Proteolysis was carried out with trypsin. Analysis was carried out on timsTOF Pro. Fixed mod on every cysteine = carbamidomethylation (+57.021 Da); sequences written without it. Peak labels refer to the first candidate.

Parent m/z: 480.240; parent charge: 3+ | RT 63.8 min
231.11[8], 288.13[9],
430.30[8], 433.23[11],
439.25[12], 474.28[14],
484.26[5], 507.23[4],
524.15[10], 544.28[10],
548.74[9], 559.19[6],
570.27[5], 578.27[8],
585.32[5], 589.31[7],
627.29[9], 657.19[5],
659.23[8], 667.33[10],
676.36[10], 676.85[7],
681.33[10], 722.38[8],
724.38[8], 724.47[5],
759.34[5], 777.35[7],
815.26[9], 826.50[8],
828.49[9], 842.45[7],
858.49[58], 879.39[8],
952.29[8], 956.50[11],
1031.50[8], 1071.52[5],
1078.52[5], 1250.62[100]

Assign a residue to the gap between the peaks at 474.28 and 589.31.
A gap of 115.03 fits aspartate (D), residue mass 115.03.

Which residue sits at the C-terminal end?
Arginine, written R.

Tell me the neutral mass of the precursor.
Mass (neutral) 1437.698 Da, computed as (m/z − 1.00728) × 3.

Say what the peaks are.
{"474.28": "y3", "589.31": "y4", "858.49": "y6", "544.28": "y8++", "1250.62": "y9", "956.50": "y7-NH3", "667.33": "y10-H2O++"}

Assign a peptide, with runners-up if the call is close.
STYNDIRDWLR
How sure: 99%

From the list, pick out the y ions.
y3, y4, y6, y8 and y9.

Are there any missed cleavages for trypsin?
The sequence shows 1: after R7.

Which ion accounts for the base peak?
The ion y9 accounts for m/z 1250.62: the last 9 residues (YNDIRDWLR), charge 1+.